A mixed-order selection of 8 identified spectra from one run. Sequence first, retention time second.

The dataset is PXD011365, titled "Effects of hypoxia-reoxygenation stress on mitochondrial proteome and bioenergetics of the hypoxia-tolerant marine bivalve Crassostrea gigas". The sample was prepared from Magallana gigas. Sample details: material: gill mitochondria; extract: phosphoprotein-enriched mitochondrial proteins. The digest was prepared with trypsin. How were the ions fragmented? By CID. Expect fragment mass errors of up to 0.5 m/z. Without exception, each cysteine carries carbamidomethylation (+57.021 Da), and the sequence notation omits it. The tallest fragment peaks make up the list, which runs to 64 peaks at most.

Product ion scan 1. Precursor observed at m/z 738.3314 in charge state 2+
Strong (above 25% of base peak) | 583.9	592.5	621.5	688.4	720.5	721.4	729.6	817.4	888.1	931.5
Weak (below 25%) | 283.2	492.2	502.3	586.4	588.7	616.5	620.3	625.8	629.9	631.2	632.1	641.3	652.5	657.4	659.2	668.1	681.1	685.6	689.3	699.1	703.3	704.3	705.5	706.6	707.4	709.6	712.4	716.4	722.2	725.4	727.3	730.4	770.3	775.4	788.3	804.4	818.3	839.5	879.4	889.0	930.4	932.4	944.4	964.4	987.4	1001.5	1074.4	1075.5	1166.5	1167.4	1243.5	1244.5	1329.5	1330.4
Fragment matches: 502.3 = y4+, 688.4 = y6+ +GE, 817.4 = y7+ +E, 930.4 = y8+ +L, 987.4 = y9+ +G, 1074.4 = y10+ +S, 652.5 = y13++ +GGD, 659.2 = b8+, 788.3 = b9+ +E, 1329.5 = b14+, 641.3 = b8-H2O+, 770.3 = b9-H2O+, 631.2 = y5+ or a8+, 729.6 = precursor-H2O++, 689.3 = y6+ isotope, 818.3 = y7+ isotope, 1075.5 = y10+ isotope, 1330.4 = b14+ isotope
Peptide call: DGGGDSGLEGENQIK (confidence 99%)
Eluted at 47.6 min

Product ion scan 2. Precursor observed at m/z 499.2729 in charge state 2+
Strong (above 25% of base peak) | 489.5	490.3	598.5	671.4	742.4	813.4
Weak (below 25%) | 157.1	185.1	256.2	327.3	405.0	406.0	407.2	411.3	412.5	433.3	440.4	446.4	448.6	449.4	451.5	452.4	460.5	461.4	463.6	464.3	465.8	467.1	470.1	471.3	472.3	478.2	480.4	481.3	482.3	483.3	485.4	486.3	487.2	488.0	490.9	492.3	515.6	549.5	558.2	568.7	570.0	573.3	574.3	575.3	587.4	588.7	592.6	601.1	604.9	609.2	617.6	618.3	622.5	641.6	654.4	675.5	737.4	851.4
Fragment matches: 411.3 = y3+ +TYK, 558.2 = y4+ +M[Oxidation], 671.4 = y5+ +L, 742.4 = y6+ +A, 813.4 = y7+ +A, 407.2 = y7++, 185.1 = b2+ +AL, 256.2 = b3+ +A, 327.3 = b4+ +A, 440.4 = b5+ +L, 587.4 = b6+ +M[Oxidation], 851.4 = b8+ +TY, 654.4 = y5-NH3+, 157.1 = a2+, 490.3 = precursor-H2O++
Peptide call: ALAALM[Oxidation]TYK (confidence 99%)
Eluted at 52.5 min

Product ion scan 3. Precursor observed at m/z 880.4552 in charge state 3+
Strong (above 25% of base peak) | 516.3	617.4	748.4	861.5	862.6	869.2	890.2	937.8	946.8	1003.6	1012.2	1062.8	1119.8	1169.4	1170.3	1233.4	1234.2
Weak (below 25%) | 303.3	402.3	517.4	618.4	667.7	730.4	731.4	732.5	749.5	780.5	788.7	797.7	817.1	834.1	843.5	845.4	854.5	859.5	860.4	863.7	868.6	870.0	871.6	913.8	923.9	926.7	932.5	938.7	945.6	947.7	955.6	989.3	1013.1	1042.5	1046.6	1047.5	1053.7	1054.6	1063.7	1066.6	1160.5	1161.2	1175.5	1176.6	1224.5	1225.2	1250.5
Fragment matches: 303.3 = y2+ +QR, 402.3 = y3+ +V, 516.3 = y4+ +N, 617.4 = y5+ +T, 748.4 = y6+ +M, 861.5 = y7+ +I, 932.5 = y8+ +A, 1046.6 = y9+ +N, 1175.5 = y10+ +E, 869.2 = y15++, 1066.6 = b9+, 797.7 = b14++, 854.5 = b15++ +N, 890.2 = b16++ +A, 946.8 = b17++ +I, 1012.2 = b18++ +M, 1062.8 = b19++ +T, 1119.8 = b20++ +N, 1169.4 = b21++ +V, 1233.4 = b22++ +Q, 730.4 = y6-H2O+, 731.4 = y6-NH3+, 843.5 = y7-H2O+, 845.4 = b15-H2O++, 1053.7 = b19-H2O++, 517.4 = y4+ isotope, 618.4 = y5+ isotope, 732.5 = y6-NH3+ isotope, 749.5 = y6+ isotope, 862.6 = y7+ isotope, 1047.5 = y9+ isotope, 1176.6 = y10+ isotope
Peptide call: KDIDGLFNYALTLENAIMTNVQR (confidence 99%)
Eluted at 158.4 min

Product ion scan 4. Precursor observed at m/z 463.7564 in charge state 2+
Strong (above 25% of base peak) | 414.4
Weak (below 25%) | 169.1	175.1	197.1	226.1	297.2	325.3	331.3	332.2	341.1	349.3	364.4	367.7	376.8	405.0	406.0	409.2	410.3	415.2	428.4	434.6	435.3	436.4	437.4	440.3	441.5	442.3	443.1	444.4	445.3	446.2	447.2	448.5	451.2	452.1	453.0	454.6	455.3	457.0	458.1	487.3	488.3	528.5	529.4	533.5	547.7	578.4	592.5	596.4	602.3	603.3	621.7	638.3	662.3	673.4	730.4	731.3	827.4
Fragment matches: 331.3 = y3+ +VGR, 487.3 = y5+ +GV, 602.3 = y6+ +D, 730.4 = y8+ +GA, 414.4 = y9++ +P, 197.1 = b2+ +VP, 440.3 = b5+ +GAD, 454.6 = precursor-H2O++, 488.3 = y5+ isotope, 603.3 = y6+ isotope, 731.3 = y8+ isotope
Peptide call: VPGADGVVGR (confidence 99%)
Eluted at 37.1 min

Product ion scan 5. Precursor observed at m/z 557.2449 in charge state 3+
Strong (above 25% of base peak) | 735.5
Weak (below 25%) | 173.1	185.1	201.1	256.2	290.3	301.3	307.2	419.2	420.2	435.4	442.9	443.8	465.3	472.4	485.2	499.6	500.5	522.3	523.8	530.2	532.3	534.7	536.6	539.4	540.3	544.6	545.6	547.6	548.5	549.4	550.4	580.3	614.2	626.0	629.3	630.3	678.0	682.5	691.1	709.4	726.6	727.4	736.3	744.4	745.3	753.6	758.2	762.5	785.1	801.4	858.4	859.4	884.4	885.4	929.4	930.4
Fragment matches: 580.3 = y4+, 709.4 = y5+ +E, 735.5 = y11++, 785.1 = y12++ +V, 201.1 = b2+ +TV, 762.5 = b12++, 173.1 = a2+
Peptide call: TVDKIDECECICK (confidence 99%)
Eluted at 45.1 min

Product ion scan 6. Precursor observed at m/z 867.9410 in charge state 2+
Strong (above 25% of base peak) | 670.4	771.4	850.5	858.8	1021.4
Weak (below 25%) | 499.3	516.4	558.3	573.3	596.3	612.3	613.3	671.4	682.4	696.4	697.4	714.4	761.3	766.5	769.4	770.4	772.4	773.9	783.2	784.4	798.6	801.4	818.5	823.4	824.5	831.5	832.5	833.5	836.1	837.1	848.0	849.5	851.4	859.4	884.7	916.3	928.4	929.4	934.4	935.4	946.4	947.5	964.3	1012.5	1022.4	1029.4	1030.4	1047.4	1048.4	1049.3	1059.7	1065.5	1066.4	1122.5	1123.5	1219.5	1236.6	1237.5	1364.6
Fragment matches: 573.3 = y6+, 670.4 = y7+ +P, 771.4 = y8+ +T, 934.4 = y9+ +Y, 1021.4 = y10+ +S, 1122.5 = y11+ +T, 1236.6 = y12+ +N, 1364.6 = y13+ +Q, 499.3 = b5+, 613.3 = b6+ +N, 714.4 = b7+ +T, 801.4 = b8+ +S, 964.3 = b9+ +Y, 1065.5 = b10+ +T, 596.3 = b6-NH3+, 696.4 = b7-H2O+, 697.4 = b7-NH3+, 946.4 = b9-H2O+, 947.5 = b9-NH3+, 1047.4 = b10-H2O+, 858.8 = precursor-H2O++, 671.4 = y7+ isotope, 772.4 = y8+ isotope, 935.4 = y9+ isotope, 1022.4 = y10+ isotope, 1066.4 = b10+ isotope, 1123.5 = y11+ isotope, 1237.5 = y12+ isotope
Peptide call: IGSLQNTSYTPGGGQVR (confidence 99%)
Eluted at 56.4 min

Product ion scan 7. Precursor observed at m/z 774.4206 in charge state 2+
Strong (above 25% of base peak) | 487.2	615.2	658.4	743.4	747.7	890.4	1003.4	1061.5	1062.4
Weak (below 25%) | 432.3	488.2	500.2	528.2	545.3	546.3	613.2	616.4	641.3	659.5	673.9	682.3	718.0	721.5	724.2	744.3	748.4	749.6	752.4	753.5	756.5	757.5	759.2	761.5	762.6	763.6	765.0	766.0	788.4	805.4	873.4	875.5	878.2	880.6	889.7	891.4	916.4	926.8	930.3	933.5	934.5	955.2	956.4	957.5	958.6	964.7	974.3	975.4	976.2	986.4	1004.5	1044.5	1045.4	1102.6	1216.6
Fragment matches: 487.2 = y4+, 615.2 = y5+ +Q, 743.4 = y6+ +Q, 890.4 = y7+ +F, 1003.4 = y8+ +I, 1102.6 = y9+ +V, 1216.6 = y10+ +N, 682.3 = y11++ +F, 718.0 = y12++ +A, 545.3 = b5+, 658.4 = b6+ +I, 805.4 = b7+ +F, 933.5 = b8+ +Q, 1061.5 = b9+ +Q, 873.4 = y7-NH3+, 986.4 = y8-NH3+, 528.2 = b5-NH3+, 641.3 = b6-NH3+, 788.4 = b7-NH3+, 916.4 = b8-NH3+, 1044.5 = b9-NH3+, 488.2 = y4+ isotope, 546.3 = b5+ isotope, 616.4 = y5+ isotope, 659.5 = b6+ isotope, 744.3 = y6+ isotope, 891.4 = y7+ isotope, 934.5 = b8+ isotope, 1004.5 = y8+ isotope, 1045.4 = b9-NH3+ isotope, 1062.4 = b9+ isotope
Peptide call: LAFNVIFQQPSQR (confidence 99%)
Eluted at 111.6 min

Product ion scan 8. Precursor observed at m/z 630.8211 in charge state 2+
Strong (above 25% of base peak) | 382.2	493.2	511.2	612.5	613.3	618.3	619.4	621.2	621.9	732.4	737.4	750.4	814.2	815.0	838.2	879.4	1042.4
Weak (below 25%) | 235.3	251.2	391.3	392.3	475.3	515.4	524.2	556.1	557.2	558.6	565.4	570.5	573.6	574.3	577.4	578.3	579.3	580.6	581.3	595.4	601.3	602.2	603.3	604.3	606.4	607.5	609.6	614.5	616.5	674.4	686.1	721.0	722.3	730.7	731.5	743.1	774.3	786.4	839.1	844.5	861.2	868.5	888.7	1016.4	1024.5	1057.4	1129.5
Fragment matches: 382.2 = y3+ +YSI, 511.2 = y4+ +E, 737.4 = y6+ +LL, 838.2 = y7+ +T, 524.2 = b5+, 750.4 = b7+ +LL, 879.4 = b8+ +E, 1042.4 = b9+ +Y, 1129.5 = b10+ +S, 619.4 = b6-H2O+, 732.4 = b7-H2O+, 1024.5 = b9-H2O+, 621.9 = precursor-H2O++, 839.1 = y7+ isotope
Peptide call: TSYATLLEYSI (confidence 99%)
Eluted at 137.4 min